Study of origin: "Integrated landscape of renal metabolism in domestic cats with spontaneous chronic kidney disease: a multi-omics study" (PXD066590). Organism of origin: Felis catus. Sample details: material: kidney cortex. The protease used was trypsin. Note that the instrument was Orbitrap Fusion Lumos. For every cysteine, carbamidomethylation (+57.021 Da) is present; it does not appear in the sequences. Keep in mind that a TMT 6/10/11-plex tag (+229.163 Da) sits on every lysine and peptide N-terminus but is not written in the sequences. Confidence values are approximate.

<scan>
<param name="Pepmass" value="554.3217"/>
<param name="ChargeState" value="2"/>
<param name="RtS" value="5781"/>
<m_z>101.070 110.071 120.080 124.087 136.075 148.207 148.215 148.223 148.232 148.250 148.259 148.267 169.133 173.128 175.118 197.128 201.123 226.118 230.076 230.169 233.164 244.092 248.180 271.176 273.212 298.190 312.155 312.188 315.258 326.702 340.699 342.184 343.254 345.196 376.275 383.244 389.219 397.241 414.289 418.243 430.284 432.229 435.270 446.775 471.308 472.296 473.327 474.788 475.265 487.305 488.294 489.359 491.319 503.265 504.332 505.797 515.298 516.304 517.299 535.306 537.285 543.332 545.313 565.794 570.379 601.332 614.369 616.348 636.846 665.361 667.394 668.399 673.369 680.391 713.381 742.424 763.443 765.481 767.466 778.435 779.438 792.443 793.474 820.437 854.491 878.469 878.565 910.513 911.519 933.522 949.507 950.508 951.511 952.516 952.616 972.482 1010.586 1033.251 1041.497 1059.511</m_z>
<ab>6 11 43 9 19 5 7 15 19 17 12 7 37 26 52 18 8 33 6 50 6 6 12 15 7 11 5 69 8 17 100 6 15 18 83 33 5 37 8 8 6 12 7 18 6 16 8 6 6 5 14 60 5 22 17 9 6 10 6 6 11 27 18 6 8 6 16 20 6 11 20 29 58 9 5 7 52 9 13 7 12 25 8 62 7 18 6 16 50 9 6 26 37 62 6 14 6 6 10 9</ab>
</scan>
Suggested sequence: DSALGFLR
Est. probability: 99%
Alternative assignments: none
Formula: C47[13C]4H83N12[15N]O14 | Explained intensity: 26% | Backbone bonds with an ion: 7 of 7 | Protein match: Lactotransferrin (LTF, A0ABI7ZHK1) | Location: 321-328 | Neutral mass: 1106.629 Da
Peak identities: imm. F (120.080), y1 (175.118), cleaved tag (230.169), y2-NH3 (271.176), b1 (345.196), int(ALGF) (389.219), y3-NH3 (418.243), b2 (432.229), y3 (435.270), a3 (475.265), b3 (503.265), precursor-H2O^2 (545.313), b4 (616.348), b5 (673.369), y7 (763.443), a6 (792.443), b6 (820.437), b7 (933.522)